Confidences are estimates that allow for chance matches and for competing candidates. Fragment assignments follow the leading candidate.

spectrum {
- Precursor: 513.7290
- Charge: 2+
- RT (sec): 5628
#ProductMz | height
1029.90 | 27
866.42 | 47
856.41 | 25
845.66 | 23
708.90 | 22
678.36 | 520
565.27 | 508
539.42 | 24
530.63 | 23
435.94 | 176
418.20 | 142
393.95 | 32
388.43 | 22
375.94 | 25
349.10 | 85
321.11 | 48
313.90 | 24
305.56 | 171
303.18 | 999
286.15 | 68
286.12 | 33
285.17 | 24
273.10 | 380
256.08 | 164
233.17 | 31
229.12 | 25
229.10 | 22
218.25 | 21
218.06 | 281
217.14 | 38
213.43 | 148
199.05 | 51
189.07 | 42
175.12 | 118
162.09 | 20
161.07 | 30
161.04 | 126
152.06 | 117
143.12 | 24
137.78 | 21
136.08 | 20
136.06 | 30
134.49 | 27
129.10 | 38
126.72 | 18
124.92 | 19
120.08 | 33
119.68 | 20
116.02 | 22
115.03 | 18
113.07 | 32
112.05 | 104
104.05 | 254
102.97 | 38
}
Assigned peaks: y1 175.12, y2 303.18, y3 418.20, y4 565.27, y5 678.36, y7 866.42, b2 161.04, b3 218.06, b4 349.10, y2-H2O 285.17, y2-NH3 286.15, a4 321.11, GM-CO internal 161.07, GM internal 189.07, Imm-M 104.05, Imm-F 120.08
Peptide matches:
1. CGGMLFDQR (confidence 99%)
Modified residues: none | Molecular formula: C42H67N13O13S2 | Bond coverage: 7 of 8 | Protein match: Cartilage intermediate layer protein 2 (Cilp2, D3Z7H8) | Location: 1001-1009 | Neutral mass: 1025.443 Da | Order not fixed by the main ion series: C1-G2

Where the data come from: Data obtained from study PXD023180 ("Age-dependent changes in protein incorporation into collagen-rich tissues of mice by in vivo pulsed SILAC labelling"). Biological source: Mus musculus. Proteolysis was carried out with trypsin. Method used for fragmentation: HCD.